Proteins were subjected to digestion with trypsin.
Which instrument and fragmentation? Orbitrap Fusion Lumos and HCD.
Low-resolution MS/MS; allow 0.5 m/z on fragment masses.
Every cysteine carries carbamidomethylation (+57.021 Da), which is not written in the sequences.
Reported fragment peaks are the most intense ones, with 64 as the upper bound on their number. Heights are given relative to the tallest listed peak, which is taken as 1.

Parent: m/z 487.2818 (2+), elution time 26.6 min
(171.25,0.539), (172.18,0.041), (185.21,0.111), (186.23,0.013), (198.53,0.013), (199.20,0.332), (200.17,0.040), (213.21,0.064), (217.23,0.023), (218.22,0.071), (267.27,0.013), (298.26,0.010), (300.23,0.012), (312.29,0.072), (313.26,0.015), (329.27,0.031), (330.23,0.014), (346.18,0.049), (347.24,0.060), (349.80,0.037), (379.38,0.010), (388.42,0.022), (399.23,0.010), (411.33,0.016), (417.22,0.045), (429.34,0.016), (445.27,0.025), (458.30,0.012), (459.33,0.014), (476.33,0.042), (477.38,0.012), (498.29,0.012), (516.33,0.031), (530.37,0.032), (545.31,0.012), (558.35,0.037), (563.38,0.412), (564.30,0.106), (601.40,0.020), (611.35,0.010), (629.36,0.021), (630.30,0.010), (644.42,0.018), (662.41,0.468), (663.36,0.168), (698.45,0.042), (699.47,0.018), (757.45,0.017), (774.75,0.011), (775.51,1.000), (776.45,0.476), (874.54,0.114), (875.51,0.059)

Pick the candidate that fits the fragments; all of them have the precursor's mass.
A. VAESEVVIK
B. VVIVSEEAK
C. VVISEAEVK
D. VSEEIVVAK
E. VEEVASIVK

Final answer: B, VVIVSEEAK.

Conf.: 99%
Annotation: 218.22 [y2]; 347.24 [y3]; 476.33 [y4]; 563.38 [y5]; 662.41 [y6]; 775.51 [y7]; 388.42 [y7++]; 874.54 [y8]; 199.20 [b2]; 312.29 [b3]; 329.27 [y3-H2O]; 171.25 [a2]; 477.38 [y4 isotope]; 564.30 [y5 isotope]; 663.36 [y6 isotope]; 776.45 [y7 isotope]; 875.51 [y8 isotope]